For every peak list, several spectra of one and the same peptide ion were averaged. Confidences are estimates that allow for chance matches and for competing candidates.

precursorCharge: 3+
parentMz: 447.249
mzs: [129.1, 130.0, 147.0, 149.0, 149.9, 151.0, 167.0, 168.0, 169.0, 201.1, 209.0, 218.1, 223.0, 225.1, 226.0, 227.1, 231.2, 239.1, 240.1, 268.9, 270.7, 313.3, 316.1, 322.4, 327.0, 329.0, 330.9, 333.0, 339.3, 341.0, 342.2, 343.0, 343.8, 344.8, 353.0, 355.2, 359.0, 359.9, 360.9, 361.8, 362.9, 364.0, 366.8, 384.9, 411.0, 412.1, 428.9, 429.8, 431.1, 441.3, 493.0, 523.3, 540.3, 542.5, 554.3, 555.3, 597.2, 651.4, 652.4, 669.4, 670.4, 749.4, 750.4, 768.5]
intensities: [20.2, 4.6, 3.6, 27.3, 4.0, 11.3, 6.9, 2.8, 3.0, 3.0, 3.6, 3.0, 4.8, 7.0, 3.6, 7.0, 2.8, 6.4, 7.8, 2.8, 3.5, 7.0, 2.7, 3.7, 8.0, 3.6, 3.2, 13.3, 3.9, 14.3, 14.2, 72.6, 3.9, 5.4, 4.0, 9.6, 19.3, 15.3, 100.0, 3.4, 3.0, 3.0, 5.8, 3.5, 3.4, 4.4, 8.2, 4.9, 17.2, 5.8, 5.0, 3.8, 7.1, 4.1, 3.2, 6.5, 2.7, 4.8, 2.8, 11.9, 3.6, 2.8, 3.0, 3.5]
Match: QKVTDVEGKHAK - confident
PTMs: none | Formula: C57H98N18O19 | Calculated mass: 1338.7256 Da | Bond coverage: 6 of 11 | Taxon: Escherichia coli
Peak annotations: y1 at 147.0 | y2 at 218.1 | y3 at 355.2 | y5 at 540.3 | y6 at 669.4 | y7 at 768.5 | b2^2 or y1-18 at 129.1 | y6 M+1 at 670.4

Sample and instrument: Material from Escherichia coli was analysed. These are HCD spectra. Fragment m/z values are accurate only to about 0.5.